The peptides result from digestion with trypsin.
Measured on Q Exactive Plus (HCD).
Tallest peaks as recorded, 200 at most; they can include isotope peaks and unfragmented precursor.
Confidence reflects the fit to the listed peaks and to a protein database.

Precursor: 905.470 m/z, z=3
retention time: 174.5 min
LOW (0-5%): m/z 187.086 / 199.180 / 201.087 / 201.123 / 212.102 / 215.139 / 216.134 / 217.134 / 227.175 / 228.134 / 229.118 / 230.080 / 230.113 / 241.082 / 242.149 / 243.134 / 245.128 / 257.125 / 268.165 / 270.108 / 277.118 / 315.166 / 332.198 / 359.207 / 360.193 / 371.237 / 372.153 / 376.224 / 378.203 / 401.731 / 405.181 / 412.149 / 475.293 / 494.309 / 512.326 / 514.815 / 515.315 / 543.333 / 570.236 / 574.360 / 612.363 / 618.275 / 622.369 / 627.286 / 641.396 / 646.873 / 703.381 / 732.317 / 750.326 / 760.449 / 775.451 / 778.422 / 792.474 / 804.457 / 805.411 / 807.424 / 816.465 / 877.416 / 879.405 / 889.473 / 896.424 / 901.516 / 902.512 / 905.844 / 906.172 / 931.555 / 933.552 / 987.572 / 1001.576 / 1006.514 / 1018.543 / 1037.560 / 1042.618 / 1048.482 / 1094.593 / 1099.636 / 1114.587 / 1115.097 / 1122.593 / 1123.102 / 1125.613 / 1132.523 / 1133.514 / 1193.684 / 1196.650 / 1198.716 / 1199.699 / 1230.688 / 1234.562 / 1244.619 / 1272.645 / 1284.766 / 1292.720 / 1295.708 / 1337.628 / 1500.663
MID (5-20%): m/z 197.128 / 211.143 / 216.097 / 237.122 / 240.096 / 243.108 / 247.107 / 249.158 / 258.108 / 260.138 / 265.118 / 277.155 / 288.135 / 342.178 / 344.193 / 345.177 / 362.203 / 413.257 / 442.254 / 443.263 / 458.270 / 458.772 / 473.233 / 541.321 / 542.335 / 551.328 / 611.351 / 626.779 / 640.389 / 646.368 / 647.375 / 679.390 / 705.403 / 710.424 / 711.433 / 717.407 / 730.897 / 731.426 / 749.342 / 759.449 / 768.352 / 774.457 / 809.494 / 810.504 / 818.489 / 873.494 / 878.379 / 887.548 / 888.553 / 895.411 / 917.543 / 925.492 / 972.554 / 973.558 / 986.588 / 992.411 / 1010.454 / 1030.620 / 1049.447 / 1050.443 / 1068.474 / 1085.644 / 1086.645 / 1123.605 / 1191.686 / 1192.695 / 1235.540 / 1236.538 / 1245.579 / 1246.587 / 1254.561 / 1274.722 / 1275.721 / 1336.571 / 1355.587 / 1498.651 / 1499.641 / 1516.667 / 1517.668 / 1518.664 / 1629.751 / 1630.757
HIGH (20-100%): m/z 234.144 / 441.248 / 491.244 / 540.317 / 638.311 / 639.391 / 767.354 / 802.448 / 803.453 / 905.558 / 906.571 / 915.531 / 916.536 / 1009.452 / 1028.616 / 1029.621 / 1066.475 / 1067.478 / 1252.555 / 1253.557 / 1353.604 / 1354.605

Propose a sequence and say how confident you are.
* VAPPFVVVYLIYTWGNQEFEQSK [99%]

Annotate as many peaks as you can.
[(234.144, "y2"), (362.203, "y3"), (491.244, "y4"), (638.311, "y5"), (767.354, "y6"), (895.411, "y7"), (1009.452, "y8"), (1066.475, "y9"), (1252.555, "y10"), (626.779, "y10++"), (1353.604, "y11"), (1516.667, "y12"), (1629.751, "y13"), (1272.645, "y21++"), (268.165, "b3"), (611.351, "b6"), (710.424, "b7"), (809.494, "b8"), (972.554, "b9"), (1085.644, "b10"), (1198.716, "b11"), (216.134, "y2-H2O"), (344.193, "y3-H2O"), (345.177, "y3-NH3"), (473.233, "y4-H2O"), (237.122, "y4-H2O++"), (749.342, "y6-H2O"), (750.326, "y6-NH3"), (878.379, "y7-NH3"), (1049.447, "y9-NH3"), (1235.540, "y10-NH3"), (618.275, "y10-NH3++"), (1336.571, "y11-NH3"), (1498.651, "y12-H2O"), (1499.641, "y12-NH3"), (199.180, "LI-CO internal"), (216.097, "QS internal"), (217.134, "PF-CO internal"), (227.175, "LI internal"), (230.113, "QE-CO internal"), (240.096, "QE-H2O internal"), (243.108, "NQ internal"), (245.128, "PF internal"), (247.107, "YT-H2O internal"), (249.158, "YL-CO internal"), (258.108, "QE internal"), (260.138, "TW-CO internal"), (265.118, "YT internal"), (277.118, "EF internal"), (277.155, "YL internal"), (288.135, "TW internal"), (342.178, "PPF internal"), (360.193, "IYT-H2O internal"), (372.153, "NQE internal"), (376.224, "VYL internal"), (378.203, "IYT internal"), (441.248, "PPFV internal"), (443.263, "PFVV internal"), (475.293, "VVYL internal"), (540.317, "PPFVV internal"), (542.335, "PFVVV internal"), (442.254, "PPFV internal isotope"), (541.321, "PPFVV internal isotope"), (543.333, "PFVVV internal isotope"), (627.286, "y10++ isotope"), (711.433, "b7 isotope"), (768.352, "y6 isotope"), (810.504, "b8 isotope"), (973.558, "b9 isotope"), (1010.454, "y8 isotope"), (1050.443, "y9-NH3 isotope"), (1067.478, "y9 isotope"), (1068.474, "y9 2nd isotope"), (1086.645, "b10 isotope"), (1236.538, "y10-NH3 isotope"), (1253.557, "y10 isotope"), (1254.561, "y10 2nd isotope"), (1354.605, "y11 isotope"), (1517.668, "y12 isotope"), (1518.664, "y12 2nd isotope"), (1630.757, "y13 isotope")]

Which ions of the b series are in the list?
b3, b6, b7, b8, b9, b10 and b11.

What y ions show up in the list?
y2, y3, y4, y5, y6, y7, y8, y9, y10, y11, y12, y13 and y21.

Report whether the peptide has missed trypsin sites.
Missed cleavages: none.

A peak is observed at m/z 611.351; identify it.
For m/z 611.351, the assignment is b6: the first 6 residues (VAPPFV), charge 1+.